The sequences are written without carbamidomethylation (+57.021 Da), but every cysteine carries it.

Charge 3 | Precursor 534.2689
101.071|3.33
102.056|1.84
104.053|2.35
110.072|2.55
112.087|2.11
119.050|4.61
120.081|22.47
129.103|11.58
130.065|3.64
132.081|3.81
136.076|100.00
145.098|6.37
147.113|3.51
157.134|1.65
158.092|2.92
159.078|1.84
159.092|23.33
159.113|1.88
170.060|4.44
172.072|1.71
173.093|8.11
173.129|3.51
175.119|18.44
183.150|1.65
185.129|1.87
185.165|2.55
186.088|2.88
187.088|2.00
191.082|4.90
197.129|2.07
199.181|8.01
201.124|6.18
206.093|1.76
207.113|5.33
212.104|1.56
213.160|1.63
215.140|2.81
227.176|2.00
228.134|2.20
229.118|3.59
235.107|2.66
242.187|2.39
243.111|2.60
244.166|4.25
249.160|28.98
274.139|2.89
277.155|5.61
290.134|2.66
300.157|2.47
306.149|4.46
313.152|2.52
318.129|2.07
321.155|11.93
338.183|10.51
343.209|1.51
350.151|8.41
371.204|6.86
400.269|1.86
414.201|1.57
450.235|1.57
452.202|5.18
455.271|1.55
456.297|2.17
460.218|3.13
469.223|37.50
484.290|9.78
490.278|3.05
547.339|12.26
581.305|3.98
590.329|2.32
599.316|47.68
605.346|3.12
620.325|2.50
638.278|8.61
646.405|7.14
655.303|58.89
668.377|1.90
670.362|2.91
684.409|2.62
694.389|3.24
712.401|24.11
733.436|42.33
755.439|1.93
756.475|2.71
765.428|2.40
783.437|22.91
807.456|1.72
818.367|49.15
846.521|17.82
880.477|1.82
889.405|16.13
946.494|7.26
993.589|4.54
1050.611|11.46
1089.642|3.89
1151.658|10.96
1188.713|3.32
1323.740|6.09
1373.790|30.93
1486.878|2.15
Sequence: KGGGALDLAYWMYR
Assignment confidence: secure
Mods: none
Monoisotopic mass: 1599.7868 Da
Mass error: -1.2 ppm
Bond coverage: 9 of 13
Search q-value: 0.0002
Residues the ladder does not order: K1-A5
Peak identities:
- y(1), 175.119
- y(2), 338.183
- y(3), 469.223
- y(4), 655.303
- y(5), 818.367
- y(6), 889.405
- b(5), 371.204
- b(6), 484.290
- b(7), 599.316
- b(8), 712.401
- b(9), 783.437
- b(10), 946.494
- y(1)-NH3, 158.092
- y(2)-NH3, 321.155
- y(3)-NH3, 452.202
- y(4)-NH3, 638.278
- b(7)-H2O, 581.305
- b(8)-H2O, 694.389
- b(9)-H2O, 765.428
- a(5), 343.209
- a(6), 456.297
- a(8), 684.409
- a(9), 755.439
- int AL-CO, 157.134
- int GGG, 172.072
- int AL, 185.129
- int GGA, 186.088
- int LD-CO, 201.124
- int AY-CO, 207.113
- int LD, 229.118
- int AY, 235.107
- int GGGA, 243.111
- int WM-CO, 290.134
- int ALD, 300.157
- int WM, 318.129
- int YW, 350.151
- immonium M, 104.053
- immonium R-NH3, 112.087
- immonium Y, 136.076
- immonium W, 159.092

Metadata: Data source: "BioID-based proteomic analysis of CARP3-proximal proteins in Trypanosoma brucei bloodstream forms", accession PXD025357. Biological source: Trypanosoma brucei. Experimental condition: material: cells; time: bloodstream form. Digestion of the proteins employed trypsin. Recorded on Q Exactive. The software merged each recognised isotope cluster into one peak at charge 1.